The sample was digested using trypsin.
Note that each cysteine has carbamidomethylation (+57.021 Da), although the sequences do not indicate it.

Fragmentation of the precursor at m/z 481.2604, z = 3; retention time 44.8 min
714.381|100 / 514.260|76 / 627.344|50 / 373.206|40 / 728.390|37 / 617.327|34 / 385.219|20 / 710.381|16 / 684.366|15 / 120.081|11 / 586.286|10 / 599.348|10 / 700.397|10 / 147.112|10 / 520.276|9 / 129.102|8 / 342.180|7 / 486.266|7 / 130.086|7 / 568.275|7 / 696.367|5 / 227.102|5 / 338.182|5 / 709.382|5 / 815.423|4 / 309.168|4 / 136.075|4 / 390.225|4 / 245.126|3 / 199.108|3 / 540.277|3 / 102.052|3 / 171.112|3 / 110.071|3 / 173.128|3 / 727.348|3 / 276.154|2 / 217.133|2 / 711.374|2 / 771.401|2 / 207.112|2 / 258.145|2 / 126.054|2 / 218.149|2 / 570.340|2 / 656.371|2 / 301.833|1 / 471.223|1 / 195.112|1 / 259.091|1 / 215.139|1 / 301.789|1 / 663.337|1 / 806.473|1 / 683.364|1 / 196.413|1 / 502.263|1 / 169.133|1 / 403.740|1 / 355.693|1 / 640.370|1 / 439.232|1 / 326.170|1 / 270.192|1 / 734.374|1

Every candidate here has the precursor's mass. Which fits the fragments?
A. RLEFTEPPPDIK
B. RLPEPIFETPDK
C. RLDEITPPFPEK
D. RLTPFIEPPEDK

C fits best.

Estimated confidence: 0.99
Assigned peaks:
y6	714.381
b4	514.260
b5	627.344
y3	373.206
b6	728.390
y5	617.327
b3	385.219
b6-H2O	710.381
imm(F)	120.081
a5	599.348
a6	700.397
y1	147.112
y4	520.276
y1-H2O	129.102
int. PPF	342.180
a4	486.266
y1-NH3	130.086
int. PPFPE	568.275
y6-H2O	696.367
int. PE	227.102
y7	815.423
y5++	309.168
int. PF	245.126
int. TP	199.108
int. TP-CO	171.112
y2	276.154
int. PF-CO	217.133
y2-H2O	258.145
int. PFPE	471.223
int. PP	195.112
int. IT	215.139
y4-H2O	502.263
b6-H2O++	355.693
int. PPFP	439.232
b2	270.192